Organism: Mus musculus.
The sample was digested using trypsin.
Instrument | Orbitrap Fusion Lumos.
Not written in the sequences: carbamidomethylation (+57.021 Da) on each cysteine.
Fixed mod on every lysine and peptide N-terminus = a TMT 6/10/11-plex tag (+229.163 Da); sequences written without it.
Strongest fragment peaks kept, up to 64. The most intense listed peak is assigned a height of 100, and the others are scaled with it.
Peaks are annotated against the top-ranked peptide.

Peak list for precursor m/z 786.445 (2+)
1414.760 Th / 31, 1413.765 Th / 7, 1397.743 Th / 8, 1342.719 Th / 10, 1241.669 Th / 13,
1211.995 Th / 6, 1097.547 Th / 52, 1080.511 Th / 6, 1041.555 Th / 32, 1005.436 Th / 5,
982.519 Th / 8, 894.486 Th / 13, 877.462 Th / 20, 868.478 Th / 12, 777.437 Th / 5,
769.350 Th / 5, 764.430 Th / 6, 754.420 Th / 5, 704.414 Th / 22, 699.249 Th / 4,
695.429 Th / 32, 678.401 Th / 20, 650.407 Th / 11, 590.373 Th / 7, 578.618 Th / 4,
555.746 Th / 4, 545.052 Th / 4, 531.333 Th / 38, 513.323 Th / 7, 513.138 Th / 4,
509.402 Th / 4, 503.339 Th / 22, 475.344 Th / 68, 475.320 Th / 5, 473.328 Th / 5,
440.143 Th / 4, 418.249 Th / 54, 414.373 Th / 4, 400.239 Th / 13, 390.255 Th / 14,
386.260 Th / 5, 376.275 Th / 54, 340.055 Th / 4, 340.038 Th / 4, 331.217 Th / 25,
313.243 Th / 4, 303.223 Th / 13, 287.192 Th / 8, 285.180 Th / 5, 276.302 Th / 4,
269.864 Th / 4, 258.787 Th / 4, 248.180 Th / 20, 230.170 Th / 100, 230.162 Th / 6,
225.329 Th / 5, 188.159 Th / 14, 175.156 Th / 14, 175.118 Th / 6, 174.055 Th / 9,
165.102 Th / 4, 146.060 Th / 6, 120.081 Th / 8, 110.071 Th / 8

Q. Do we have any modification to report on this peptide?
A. Yes, specifically oxidation to kynurenine on W5.

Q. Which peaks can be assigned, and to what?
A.
y1	376.28
y2	475.34
y3	590.37
y4	704.41
y5	894.49
y6	1041.56
y8	1241.67
b1	331.22
b2	418.25
b3	531.33
b4	678.40
b5	868.48
b6	982.52
b7	1097.55
y5-NH3	877.46
b2-H2O	400.24
b3-H2O	513.32
b7-NH3	1080.51
a1	303.22
a2	390.26
a3	503.34
a4	650.41
parent-H2O(2+)	777.44
immonium F	120.08
whole tag	230.17

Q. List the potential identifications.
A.
- TSIFW[+3.9949]NDVK (confidence 90%)

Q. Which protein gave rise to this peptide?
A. Eukaryotic translation initiation factor 3 subunit B (Eif3b, Q8JZQ9), residues 305 to 313.

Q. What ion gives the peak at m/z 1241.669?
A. The ion y8 accounts for m/z 1241.669: the last 8 residues (SIFWNDVK), charge 1+.

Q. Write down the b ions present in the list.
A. b1, b2, b3, b4, b5, b6 and b7.